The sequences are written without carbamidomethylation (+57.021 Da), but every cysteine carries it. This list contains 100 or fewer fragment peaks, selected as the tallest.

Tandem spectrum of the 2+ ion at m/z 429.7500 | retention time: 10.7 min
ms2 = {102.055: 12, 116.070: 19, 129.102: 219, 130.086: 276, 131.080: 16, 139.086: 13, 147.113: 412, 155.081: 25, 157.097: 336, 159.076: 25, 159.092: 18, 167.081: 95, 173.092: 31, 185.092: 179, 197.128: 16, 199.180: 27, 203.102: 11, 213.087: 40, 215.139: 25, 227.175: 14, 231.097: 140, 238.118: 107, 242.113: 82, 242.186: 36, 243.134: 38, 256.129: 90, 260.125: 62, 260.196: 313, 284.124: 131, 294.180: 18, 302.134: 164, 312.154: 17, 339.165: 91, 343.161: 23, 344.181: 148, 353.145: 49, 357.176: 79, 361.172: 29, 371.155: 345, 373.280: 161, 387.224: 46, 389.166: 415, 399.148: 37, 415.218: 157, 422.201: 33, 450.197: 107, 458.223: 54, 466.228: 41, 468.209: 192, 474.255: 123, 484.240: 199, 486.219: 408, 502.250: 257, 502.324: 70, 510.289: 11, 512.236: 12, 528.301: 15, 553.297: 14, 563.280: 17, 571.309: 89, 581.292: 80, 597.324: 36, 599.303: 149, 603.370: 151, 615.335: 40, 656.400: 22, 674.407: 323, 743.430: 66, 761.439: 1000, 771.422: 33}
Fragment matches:
m/z 761.439: y7
m/z 389.166: internal TASE
m/z 147.113: y1
m/z 486.219: b5
m/z 260.196: y2
m/z 130.086: y1-NH3
m/z 129.102: y1-H2O
m/z 468.209: b5-H2O
m/z 373.280: y3
m/z 599.303: b6
m/z 339.165: b4-H2O
m/z 571.309: a6
m/z 242.113: internal TAS-H2O
m/z 581.292: b6-H2O
m/z 357.176: b4
m/z 502.324: y4
m/z 743.430: y7-H2O
m/z 260.125: internal TAS
m/z 458.223: a5
m/z 243.134: internal EI
m/z 242.186: y2-H2O
m/z 173.092: internal TA
m/z 199.180: internal IL-CO
m/z 159.076: internal AS
m/z 155.081: internal TA-H2O
m/z 215.139: internal EI-CO
m/z 131.080: internal AS-CO
m/z 227.175: internal IL
m/z 102.055: immonium E
Proposed peptide: PTASEILK
Match probability: 0.40
Other candidates: ELNEILK, 0.35
The evidence is split between these peptides.
Neutral mass: 857.485 Da

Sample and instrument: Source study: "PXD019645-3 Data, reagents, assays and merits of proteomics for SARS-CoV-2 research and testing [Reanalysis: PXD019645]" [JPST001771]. The study provides deep proteomes of cell line models used in SARS-CoV-2 research (Calu-3, Caco-2, ACE2-transfected A549, Vero E6) and follows proteome changes upon SARS-CoV-2 infection of Vero E6 cells. It also builds spectral libraries for DIA and PRM assays of viral proteins. Experimental condition: material: cells. Enzymatic digestion was performed using trypsin. MS used: Orbitrap Fusion Lumos.